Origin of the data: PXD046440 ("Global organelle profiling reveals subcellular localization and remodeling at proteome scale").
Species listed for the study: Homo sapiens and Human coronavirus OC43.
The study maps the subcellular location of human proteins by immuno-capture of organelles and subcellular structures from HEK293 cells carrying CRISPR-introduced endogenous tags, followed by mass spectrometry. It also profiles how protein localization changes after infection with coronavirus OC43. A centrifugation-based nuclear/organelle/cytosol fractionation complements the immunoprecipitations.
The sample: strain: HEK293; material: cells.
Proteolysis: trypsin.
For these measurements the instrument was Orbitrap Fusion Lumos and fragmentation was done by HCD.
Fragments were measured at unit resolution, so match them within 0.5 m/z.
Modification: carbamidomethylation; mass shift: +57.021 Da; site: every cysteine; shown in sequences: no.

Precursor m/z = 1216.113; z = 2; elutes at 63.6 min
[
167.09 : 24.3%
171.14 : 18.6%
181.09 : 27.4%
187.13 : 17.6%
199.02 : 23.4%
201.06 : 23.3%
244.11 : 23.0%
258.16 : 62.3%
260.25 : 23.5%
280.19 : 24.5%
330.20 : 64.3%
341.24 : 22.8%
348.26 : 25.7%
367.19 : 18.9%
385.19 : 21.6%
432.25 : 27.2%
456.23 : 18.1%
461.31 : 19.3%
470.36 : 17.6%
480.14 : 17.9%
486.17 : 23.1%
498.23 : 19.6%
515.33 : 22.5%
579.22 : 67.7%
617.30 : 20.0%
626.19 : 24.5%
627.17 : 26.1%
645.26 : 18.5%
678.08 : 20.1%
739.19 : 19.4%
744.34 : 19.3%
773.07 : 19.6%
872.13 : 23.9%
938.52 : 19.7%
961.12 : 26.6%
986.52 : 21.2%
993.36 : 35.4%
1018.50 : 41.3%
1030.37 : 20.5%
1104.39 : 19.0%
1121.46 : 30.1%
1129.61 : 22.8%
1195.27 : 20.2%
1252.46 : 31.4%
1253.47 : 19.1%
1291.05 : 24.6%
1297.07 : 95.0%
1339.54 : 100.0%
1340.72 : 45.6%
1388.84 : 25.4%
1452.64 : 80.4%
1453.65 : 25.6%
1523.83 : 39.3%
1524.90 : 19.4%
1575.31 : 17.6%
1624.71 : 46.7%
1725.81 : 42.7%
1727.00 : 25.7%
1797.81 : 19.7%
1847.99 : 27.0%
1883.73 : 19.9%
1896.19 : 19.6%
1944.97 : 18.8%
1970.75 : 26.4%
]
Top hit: VTFLSSATTALSMQNNSVFGDLK (prob. 0.99)
Calculated monoisotopic mass: 2430.2101 Da; Taxon: Homo sapiens; Precursor neutral mass: 2430.211 Da
Marked peaks: {"201.06": "b2", "260.25": "y2", "330.20": "b3-18", "348.26": "b3", "432.25": "y4", "461.31": "b4", "579.22": "y5", "617.30": "b6-18", "627.17": "y11^2", "678.08": "y6 or a7", "993.36": "y9", "1104.39": "y10-17", "1121.46": "y10", "1252.46": "y11", "1253.47": "y11 13C", "1339.54": "y12", "1340.72": "y12 13C", "1452.64": "y13", "1453.65": "y13 13C", "1523.83": "y14", "1524.90": "y14 13C", "1624.71": "y15", "1725.81": "y16", "1727.00": "y16 13C", "1883.73": "y18", "1970.75": "y19"}